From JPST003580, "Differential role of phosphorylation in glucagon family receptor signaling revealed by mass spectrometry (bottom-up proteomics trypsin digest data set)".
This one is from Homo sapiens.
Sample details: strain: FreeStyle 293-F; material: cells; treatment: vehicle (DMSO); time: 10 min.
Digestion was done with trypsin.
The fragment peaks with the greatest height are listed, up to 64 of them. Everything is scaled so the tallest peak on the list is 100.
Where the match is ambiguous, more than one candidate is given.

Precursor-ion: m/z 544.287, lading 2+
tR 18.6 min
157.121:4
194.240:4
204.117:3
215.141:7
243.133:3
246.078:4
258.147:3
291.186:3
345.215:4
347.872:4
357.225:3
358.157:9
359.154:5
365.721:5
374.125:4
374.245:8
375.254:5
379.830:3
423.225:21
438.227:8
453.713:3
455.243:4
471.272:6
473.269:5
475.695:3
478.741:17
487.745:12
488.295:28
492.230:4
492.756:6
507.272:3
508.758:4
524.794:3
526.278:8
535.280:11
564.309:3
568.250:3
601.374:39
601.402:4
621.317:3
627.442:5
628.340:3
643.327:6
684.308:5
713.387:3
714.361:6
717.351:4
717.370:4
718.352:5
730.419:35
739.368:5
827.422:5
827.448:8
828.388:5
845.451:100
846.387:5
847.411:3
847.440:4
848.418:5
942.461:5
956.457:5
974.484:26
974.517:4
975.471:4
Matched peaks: y3+ +RAK 374.245, y4+ +N 488.295, y5+ +L 601.374, y6+ +E 730.419, y6++ 365.721, y7+ +D 845.451, y7++ 423.225, y8+ +E 974.484, y8++ 487.745, b2+ +LE 243.133, b3+ +D 358.157, y3-NH3+ 357.225, y4-NH3+ 471.272, y6-NH3+ 713.387, y7-H2O+ 827.448, y8-H2O+ 956.457, y8-H2O++ 478.741, a2+ 215.141, prec-H2O++ 535.280
Top candidate: LEDELNRAK [confident, 99%]
Modified residues: none | Chemical formula: C45H78N14O17 | Intensity explained: 64% | Cleavages seen: 6 of 8 | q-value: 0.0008 | Protein: Desmoplakin (DSP, P15924) | Residues the ladder does not order: R7-K9